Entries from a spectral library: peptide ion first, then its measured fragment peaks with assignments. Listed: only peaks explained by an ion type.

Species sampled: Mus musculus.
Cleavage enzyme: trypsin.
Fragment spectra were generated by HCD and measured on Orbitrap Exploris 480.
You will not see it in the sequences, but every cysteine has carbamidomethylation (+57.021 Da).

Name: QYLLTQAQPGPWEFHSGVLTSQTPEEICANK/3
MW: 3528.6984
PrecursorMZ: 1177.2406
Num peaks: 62
129.102 11 y1-H2O
136.076 5 Imm-Y
147.113 6 y1
200.103 5 internal QA
215.139 5 internal LT
226.119 4 internal QP
230.113 14 internal TQ
261.156 12 y2
264.134 38 a2
274.119 11 b2-H2O
275.104 5 b2-NH3
277.155 6 internal YL
292.129 49 b2
301.149 10 internal TQA
328.161 7 internal QAQ
332.192 11 y3
356.147 10 internal PEE
387.203 15 b3-H2O
388.187 25 b3-NH3
405.213 73 b3
429.212 9 internal TQAQ
469.231 5 internal PEEI
492.222 42 y4
500.285 9 b4-H2O
501.274 14 b4-NH3
518.298 10 b4
567.253 12 internal PGPWE
601.343 8 b5-H2O
602.326 16 b5-NH3
605.307 17 y5
619.351 8 b5
714.330 6 internal PGPWEF
729.394 7 b6-H2O
730.384 6 b6-NH3
734.350 10 y6
747.403 4 b6
800.427 10 b7-H2O
801.417 17 b7-NH3
818.449 10 b7
928.483 11 b8-H2O
946.496 6 b8
960.446 55 y8
1061.495 17 y9
1171.573 7 prec-NH3^3
1215.572 6 y21^2
1216.076 10 y21^2 iso1
1244.091 5 y22^2
1276.581 15 y11
1283.609 9 y23-H2O^2
1284.108 18 y23-NH3^2
1292.618 52 y23^2
1293.117 100 y23^2 iso1
1347.646 6 y24-H2O^2
1348.140 14 y24-NH3^2
1377.634 14 y12
1392.166 4 y25^2
1392.665 12 y25^2 iso1
1447.689 7 y26-NH3^2
1490.718 13 y13
1506.718 8 y27^2
1646.816 6 y15
1733.855 8 y16
Certainty: 99%